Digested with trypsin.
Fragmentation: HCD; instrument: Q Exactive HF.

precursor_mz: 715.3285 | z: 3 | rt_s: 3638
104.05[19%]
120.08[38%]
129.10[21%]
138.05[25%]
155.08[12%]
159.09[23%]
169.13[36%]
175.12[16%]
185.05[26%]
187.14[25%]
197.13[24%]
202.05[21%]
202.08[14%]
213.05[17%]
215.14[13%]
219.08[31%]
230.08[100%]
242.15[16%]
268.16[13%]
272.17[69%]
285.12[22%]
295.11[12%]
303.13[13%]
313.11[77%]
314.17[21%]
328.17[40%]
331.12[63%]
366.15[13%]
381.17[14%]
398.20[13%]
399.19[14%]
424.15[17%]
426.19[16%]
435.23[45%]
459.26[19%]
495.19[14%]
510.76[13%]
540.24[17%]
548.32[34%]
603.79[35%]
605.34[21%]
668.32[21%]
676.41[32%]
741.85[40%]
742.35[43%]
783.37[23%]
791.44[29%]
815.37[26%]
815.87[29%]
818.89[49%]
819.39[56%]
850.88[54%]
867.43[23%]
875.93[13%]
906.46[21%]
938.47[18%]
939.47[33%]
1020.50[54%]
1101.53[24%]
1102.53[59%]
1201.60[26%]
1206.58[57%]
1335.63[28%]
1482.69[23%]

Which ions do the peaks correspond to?
| m/z | ion |
|---|---|
| 175.12 | y1 |
| 272.17 | y2 |
| 435.23 | y3 |
| 548.32 | y4 |
| 676.41 | y5 |
| 791.44 | y6 |
| 906.46 | y7 |
| 1020.50 | y8 |
| 510.76 | y8++ |
| 1206.58 | y9 |
| 603.79 | y9++ |
| 1335.63 | y10 |
| 668.32 | y10++ |
| 1482.69 | y11 |
| 741.85 | y11++ |
| 815.37 | y12++ |
| 850.88 | y13++ |
| 230.08 | b2 |
| 331.12 | b3 |
| 783.37 | y12-CH4SO++ |
| 818.89 | y13-CH4SO++ |
| 213.05 | b2-NH3 |
| 313.11 | b3-H2O |
| 426.19 | b4-H2O |
| 202.08 | a2 |
| 303.13 | a3 |
| 187.14 | internal-TL-CO |
| 197.13 | internal-TL-H2O |
| 215.14 | internal-TL |
| 219.08 | internal-AM[+15.9949] |
| 295.11 | internal-M[+15.9949]F |
| 366.15 | internal-AM[+15.9949]F |
| 424.15 | internal-M[+15.9949]FE |
| 495.19 | internal-AM[+15.9949]FE |
| 104.05 | imm. M |
| 120.08 | imm. F |
| 159.09 | imm. W |
| 742.35 | y11++ isotope |
| 815.87 | y12++ isotope |
| 819.39 | y13-CH4SO++ isotope |

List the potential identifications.
DNTLAM[+15.9949]FEWNDDKLYPR
Probability: 99%

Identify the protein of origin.
Acidic mammalian chitinase-like (LOC116307680, A0A6P8J1N3, Actinia tenebrosa), residues 61 to 77.

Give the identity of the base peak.
You are looking at b2 at m/z 230.08, which corresponds to the first 2 residues (DN), charge 1+.

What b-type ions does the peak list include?
b2 and b3.